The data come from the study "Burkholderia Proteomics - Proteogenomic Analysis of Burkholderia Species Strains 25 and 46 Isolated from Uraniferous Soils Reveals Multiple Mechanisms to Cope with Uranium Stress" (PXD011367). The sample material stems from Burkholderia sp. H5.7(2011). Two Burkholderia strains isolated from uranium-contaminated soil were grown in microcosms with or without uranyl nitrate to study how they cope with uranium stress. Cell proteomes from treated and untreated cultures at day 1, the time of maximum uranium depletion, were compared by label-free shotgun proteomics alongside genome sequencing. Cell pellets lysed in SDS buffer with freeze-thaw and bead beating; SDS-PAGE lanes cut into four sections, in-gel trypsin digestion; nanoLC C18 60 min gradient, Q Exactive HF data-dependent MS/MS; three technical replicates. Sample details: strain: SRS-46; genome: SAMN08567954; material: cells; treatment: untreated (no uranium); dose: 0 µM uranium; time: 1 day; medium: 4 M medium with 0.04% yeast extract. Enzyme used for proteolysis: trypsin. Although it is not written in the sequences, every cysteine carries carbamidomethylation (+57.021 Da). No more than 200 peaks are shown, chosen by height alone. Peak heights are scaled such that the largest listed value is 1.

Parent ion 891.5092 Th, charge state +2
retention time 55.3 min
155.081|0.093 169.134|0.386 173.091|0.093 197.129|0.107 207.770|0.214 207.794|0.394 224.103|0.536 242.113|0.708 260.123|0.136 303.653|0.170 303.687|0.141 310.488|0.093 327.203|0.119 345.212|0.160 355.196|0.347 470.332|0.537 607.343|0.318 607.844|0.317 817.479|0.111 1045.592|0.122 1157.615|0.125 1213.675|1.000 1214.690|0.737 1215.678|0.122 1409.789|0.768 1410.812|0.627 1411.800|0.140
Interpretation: ATSLPVPALDAFEPLLK
Confidence in the match: fairly high
Elemental formula: C84H136N18O24; Error: +3.6 ppm; Share of listed intensity explained: 59%; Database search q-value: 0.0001
Peaks accounted for: y11 = 1213.675 | y13 = 1409.789 | b3-H2O = 242.113 | y4 = 470.332 | internal PV-CO = 169.134 | b4-H2O = 355.196 | y11^2 = 607.343 | y11^2 isotope = 607.844 | b3 = 260.123 | y9 = 1045.592 | y7 = 817.479 | internal PV = 197.129 | b2-H2O = 155.081 | b2 = 173.091